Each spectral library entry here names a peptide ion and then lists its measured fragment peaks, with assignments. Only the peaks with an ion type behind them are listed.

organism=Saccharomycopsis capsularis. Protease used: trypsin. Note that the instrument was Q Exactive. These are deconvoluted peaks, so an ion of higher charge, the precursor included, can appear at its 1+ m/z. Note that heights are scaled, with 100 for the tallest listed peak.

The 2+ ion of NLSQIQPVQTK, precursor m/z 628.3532
101.071,15 [Imm-Q]  129.102,20 [y1-H2O]  130.086,8 [y1-NH3]  147.112,14 [y1]
169.133,6 [internal PV-CO]  197.127,6 [internal PV]  198.086,3 [internal SQ-H2O]  200.138,100 [a2]
211.107,10 [b2-NH3]  214.154,3 [internal QI-CO]  216.097,20 [internal SQ]  226.116,3 [internal QP]
228.133,57 [b2]  230.148,2 [y2-H2O]  242.148,5 [internal QI]  248.159,9 [y2]
297.154,8 [b3-H2O]  315.165,5 [b3]  325.185,21 [internal QPV]  329.179,9 [internal LSQ]
358.206,8 [y3-H2O]  359.192,8 [y3-NH3]  370.205,2 [internal QIQ]  376.216,9 [y3]
425.211,3 [b4-H2O]  426.231,3 [internal PVQT]  554.322,4 [y5-H2O]  572.337,68 [y5]
682.377,8 [y6-H2O]  683.367,31 [y6-NH3]  700.394,2 [y6]  813.470,15 [y7]
924.500,4 [y8-NH3]  1028.566,14 [y9]
Chance of being right: 99%

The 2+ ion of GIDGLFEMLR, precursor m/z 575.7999
102.055,2 [Imm-E]  120.080,18 [Imm-F]  143.117,100 [a2]  158.092,4 [y1-NH3]
171.112,25 [b2]  175.118,20 [y1]  258.145,4 [a3]  277.117,6 [internal FE]
286.138,12 [b3]  288.200,3 [y2]  343.160,5 [b4]  419.239,12 [y3]
548.280,13 [y4]  695.348,51 [y5]  865.452,25 [y7]  980.478,35 [y8]
Chance of being right: 99%